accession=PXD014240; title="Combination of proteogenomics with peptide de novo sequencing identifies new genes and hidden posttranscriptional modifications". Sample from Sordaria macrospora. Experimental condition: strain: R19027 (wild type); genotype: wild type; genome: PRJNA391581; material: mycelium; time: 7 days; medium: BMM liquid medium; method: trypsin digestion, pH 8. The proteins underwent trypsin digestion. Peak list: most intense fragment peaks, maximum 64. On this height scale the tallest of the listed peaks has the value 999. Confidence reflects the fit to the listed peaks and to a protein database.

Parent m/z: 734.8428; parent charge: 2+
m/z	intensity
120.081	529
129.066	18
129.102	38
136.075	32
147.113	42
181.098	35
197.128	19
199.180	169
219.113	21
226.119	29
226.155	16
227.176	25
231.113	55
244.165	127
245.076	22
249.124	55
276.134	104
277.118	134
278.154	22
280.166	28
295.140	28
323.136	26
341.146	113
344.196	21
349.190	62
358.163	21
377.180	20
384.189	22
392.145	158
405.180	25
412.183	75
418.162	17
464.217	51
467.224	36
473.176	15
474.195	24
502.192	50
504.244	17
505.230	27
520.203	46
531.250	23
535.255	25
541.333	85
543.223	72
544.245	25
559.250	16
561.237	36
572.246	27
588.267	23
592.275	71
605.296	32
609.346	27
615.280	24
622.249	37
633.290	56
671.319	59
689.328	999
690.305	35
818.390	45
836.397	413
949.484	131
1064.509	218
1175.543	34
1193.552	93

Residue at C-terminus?
K (lysine).

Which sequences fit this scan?
* GAFEDLFPGADAMK (confidence 99%)

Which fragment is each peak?
147.113: y1 | 278.154: y2 | 349.190: y3 | 464.217: y4 | 535.255: y5 | 592.275: y6 | 689.328: y7 | 836.397: y8 | 949.484: y9 | 1064.509: y10 | 1193.552: y11 | 129.066: b2 | 276.134: b3 | 405.180: b4 | 520.203: b5 | 633.290: b6 | 129.102: y1-H2O | 671.319: y7-H2O | 818.390: y8-H2O | 1175.543: y11-H2O | 588.267: y11-H2O²⁺ | 502.192: b5-H2O | 615.280: b6-H2O | 377.180: a4 | 605.296: a6 | 219.113: int. AF | 226.119: int. PGA | 245.076: int. ED | 249.124: int. FE-CO | 277.118: int. FE | 341.146: int. PGAD | 358.163: int. EDL | 392.145: int. FED | 412.183: int. PGADA | 505.230: int. FEDL | 543.223: int. PGADAM | 120.081: imm(F)

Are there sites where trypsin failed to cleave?
None were missed.